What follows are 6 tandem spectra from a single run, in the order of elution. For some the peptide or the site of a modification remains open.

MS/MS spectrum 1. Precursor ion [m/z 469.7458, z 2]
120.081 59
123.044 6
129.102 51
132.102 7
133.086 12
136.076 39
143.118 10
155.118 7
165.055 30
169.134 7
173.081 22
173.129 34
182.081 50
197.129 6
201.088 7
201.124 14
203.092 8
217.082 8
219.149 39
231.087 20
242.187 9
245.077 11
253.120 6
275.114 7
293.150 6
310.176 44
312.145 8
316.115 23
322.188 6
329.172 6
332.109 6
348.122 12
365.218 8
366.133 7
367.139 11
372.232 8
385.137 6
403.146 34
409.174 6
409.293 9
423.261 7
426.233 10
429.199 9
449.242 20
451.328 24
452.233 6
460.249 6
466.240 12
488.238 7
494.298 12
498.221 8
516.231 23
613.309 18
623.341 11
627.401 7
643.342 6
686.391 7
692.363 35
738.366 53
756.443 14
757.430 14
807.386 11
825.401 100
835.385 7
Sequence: LSDEAIKY, probability 0.99
Peak annotations: 182.081 y1; 310.176 y2; 423.261 y3; 494.298 y4; 623.341 y5; 738.366 y6; 825.401 y7; 201.124 b2; 516.231 b5; 293.150 y2-NH3; 807.386 y7-H2O; 498.221 b5-H2O; 173.129 a2; 488.238 a5; 316.115 internal-DEA; 332.109 internal-SDE; 403.146 internal-SDEA; 429.199 internal-DEAI; 136.076 imm. Y
Apparently also in the isolation window: FVDKPVAY, 2+, precursor 469.75. Ions: 253.120 y2; 449.242 y4; 686.391 b6; 692.363 y6; 757.430 b7

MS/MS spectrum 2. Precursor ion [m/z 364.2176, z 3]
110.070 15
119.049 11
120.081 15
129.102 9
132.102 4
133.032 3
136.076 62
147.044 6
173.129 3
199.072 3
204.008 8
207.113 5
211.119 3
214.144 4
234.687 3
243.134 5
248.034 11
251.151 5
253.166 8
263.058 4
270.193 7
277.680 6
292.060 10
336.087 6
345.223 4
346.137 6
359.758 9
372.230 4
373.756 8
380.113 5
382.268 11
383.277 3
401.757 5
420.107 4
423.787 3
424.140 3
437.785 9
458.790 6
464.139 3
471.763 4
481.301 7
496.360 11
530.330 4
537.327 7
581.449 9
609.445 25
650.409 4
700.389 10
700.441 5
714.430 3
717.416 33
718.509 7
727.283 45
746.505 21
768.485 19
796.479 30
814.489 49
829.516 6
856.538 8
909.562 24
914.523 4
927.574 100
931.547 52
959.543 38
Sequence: YARGLRLEL, probability 0.95
Peak annotations: 132.102 y1; 530.330 y4; 700.441 y6; 856.538 y7; 927.574 y8; 717.416 b6; 959.543 b8; 243.134 y2-H2O; 909.562 y8-H2O; 700.389 b6-NH3; 471.763 b8-NH3++; 207.113 a2; 931.547 a8; 136.076 imm. Y
Apparently also in the isolation window: LRLLIHQSL, 3+, precursor 364.90. Ions: 270.193 b2; 383.277 b3; 496.360 b4; 609.445 b5; 746.505 b6

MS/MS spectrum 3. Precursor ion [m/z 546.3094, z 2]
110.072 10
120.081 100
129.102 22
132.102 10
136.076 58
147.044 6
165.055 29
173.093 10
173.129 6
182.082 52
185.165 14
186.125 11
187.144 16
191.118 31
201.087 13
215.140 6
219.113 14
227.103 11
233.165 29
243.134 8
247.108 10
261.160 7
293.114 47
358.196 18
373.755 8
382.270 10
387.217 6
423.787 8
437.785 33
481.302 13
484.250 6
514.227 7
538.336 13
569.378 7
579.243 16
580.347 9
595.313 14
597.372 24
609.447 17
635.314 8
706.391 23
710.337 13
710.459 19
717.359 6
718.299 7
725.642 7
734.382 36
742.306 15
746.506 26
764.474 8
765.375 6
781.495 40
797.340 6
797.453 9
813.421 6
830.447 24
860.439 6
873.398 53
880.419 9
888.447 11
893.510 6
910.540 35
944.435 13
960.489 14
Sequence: GKIQGIIAEY, probability 0.90
Peak annotations: 182.082 y1; 186.125 b2; 597.372 b6; 710.459 b7; 781.495 b8; 910.540 b9; 293.114 y2-H2O; 580.347 b6-NH3; 764.474 b8-NH3; 893.510 b9-NH3; 569.378 a6; 136.076 imm. Y

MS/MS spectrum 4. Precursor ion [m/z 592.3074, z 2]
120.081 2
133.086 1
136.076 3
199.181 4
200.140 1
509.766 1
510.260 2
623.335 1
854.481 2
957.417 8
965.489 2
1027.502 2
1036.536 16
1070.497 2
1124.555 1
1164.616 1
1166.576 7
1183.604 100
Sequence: RQFEGLMRF, probability 0.85
Peak annotations: 623.335 y5; 1027.502 y8; 509.766 b8++; 1183.604 p; 120.081 imm. F

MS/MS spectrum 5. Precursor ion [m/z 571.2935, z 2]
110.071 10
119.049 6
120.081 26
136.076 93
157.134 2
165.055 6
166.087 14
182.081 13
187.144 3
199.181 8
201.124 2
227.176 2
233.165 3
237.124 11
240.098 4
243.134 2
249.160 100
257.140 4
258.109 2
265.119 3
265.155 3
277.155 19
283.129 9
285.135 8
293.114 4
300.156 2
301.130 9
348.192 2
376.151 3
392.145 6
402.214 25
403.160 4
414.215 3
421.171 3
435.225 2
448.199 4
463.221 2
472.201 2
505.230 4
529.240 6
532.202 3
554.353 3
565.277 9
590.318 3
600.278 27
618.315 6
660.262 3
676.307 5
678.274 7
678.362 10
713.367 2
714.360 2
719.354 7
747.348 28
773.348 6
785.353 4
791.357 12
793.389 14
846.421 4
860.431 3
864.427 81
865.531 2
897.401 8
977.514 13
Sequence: ILDEFLQTY, probability 0.70
Peak annotations: 182.081 y1; 283.129 y2; 227.176 b2; 618.315 b5; 265.119 y2-H2O; 897.401 y7-H2O; 199.181 a2; 590.318 a5; 392.145 internal-DEF; 505.230 internal-LDEF; 120.081 imm. F; 136.076 imm. Y
Apparently also in the isolation window: YLADLYHFV, 2+, precursor 570.79. Ions: 265.155 y2; 277.155 b2; 348.192 b3; 402.214 y3; 463.221 b4; 565.277 y4; 678.362 y5; 793.389 y6; 864.427 y7; 977.514 y8

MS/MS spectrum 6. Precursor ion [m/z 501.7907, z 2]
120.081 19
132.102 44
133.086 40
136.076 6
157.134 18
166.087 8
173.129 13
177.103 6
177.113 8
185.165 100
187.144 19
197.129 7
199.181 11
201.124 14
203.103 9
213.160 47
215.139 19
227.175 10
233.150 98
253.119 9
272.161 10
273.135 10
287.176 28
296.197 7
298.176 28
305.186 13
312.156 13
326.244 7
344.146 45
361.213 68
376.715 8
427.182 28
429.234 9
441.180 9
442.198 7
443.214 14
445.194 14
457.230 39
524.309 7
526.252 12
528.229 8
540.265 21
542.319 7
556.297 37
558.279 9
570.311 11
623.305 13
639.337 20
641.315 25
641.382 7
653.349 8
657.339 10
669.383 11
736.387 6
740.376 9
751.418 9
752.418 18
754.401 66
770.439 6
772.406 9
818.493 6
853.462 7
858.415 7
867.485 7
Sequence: TIDDIVLTI, probability 0.85
Peak annotations: 132.102 y1; 233.150 y2; 215.139 b2; 445.194 b4; 558.279 b5; 657.339 b6; 770.439 b7; 197.129 b2-H2O; 312.156 b3-H2O; 427.182 b4-H2O; 540.265 b5-H2O; 639.337 b6-H2O; 752.418 b7-H2O; 853.462 b8-H2O; 187.144 a2; 326.244 internal-IVL; 344.146 internal-IDD; 443.214 internal-DDIV; 457.230 internal-IDDI

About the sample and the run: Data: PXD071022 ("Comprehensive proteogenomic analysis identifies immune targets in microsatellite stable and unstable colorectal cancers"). The analysed material came from Homo sapiens. Sample conditions: material: primary tumor tissue (colon); clinical group: colorectal adenocarcinoma; extract: HLA class I peptides (W6/32 immunoprecipitation). Digestion: none; peptides measured without protease treatment. Instrument for these spectra: Orbitrap Ascend.